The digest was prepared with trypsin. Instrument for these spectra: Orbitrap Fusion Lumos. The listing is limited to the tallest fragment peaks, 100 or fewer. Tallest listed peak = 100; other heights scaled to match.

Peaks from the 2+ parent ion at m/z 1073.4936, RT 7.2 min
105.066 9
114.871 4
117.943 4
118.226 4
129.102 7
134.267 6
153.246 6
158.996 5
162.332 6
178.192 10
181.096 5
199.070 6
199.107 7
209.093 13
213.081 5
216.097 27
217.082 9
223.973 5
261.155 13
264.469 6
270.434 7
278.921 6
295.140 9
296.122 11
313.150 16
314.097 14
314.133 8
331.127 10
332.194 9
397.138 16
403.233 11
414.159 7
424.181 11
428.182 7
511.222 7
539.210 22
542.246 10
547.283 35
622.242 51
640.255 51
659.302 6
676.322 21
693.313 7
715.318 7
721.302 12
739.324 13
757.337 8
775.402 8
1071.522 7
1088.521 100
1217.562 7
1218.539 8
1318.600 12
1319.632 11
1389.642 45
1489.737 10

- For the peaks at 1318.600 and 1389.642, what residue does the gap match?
  The spacing comes out at 71.042. That corresponds to alanine (A), residue mass 71.037.

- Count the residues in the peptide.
  Number of residues: 21.

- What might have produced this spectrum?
  1. EPSQDTVATEPSEVEGSAANK: 0.99

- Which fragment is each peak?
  {"261.155": "y2", "332.194": "y3", "403.233": "y4", "547.283": "y6", "676.322": "y7", "775.402": "y8", "1088.521": "y11", "1217.562": "y12", "1318.600": "y13", "1389.642": "y14", "314.133": "b3", "757.337": "b7", "129.102": "y1-H2O", "659.302": "y7-NH3", "209.093": "b2-H2O", "296.122": "b3-H2O", "424.181": "b4-H2O", "539.210": "b5-H2O", "640.255": "b6-H2O", "739.324": "b7-H2O", "199.107": "a2", "199.070": "int(DT-H2O)", "216.097": "int(SQ)", "217.082": "int(DT)", "295.140": "int(PSQ-H2O)", "313.150": "int(PSQ)", "331.127": "int(SQD)", "542.246": "int(PSEVE)"}

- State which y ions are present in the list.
  y2, y3, y4, y6, y7, y8, y11, y12, y13 and y14.

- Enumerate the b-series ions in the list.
  b3 and b7.

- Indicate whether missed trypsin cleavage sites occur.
  None.

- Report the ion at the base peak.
  m/z 1088.521 is y11: the last 11 residues (PSEVEGSAANK), charge 1+.